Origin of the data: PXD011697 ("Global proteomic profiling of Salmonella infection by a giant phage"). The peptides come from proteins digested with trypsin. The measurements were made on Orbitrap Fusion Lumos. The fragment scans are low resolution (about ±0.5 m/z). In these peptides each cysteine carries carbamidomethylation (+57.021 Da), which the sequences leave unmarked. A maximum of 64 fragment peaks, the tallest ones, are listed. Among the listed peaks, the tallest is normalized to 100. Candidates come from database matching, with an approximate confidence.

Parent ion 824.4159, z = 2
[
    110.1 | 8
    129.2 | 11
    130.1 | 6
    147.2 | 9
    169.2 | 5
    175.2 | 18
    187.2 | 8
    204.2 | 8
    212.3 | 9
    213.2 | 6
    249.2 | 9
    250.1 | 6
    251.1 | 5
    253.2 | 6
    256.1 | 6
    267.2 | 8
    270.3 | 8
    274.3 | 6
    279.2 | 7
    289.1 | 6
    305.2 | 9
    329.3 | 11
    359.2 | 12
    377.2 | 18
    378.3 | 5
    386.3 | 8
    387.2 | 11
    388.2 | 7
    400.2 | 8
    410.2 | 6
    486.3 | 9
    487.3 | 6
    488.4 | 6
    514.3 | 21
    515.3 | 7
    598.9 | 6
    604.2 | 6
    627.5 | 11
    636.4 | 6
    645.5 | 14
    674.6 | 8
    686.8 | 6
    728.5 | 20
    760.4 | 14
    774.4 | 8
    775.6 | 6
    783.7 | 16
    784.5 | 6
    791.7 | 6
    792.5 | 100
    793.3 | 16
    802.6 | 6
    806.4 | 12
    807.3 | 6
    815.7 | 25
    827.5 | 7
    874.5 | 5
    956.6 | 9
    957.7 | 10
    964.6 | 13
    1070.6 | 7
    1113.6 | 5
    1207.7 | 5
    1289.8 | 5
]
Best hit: (+26)-QGM(ox)PDLHVTLNAPGR
Reliability: 85%
Mods: an acetaldehyde adduct on the N-terminus and oxidation on M3; Calculated monoisotopic mass: 1646.8199 Da; Precursor mass error: -1.6 ppm; Measured neutral mass: 1646.817 Da; Order not fixed by the main ion series: Q1-G2, P4-L6, P13-G14
Identified fragments: y1 175.2, y3 329.3, y4 400.2, y5 514.3, y6 627.5, y7 728.5, y8 827.5, y9 964.6, y12 1289.8, y12^2 645.5, b2 212.3, b3 359.2, parent-18^2 815.7, imm. H 110.1, y5 iso1 515.3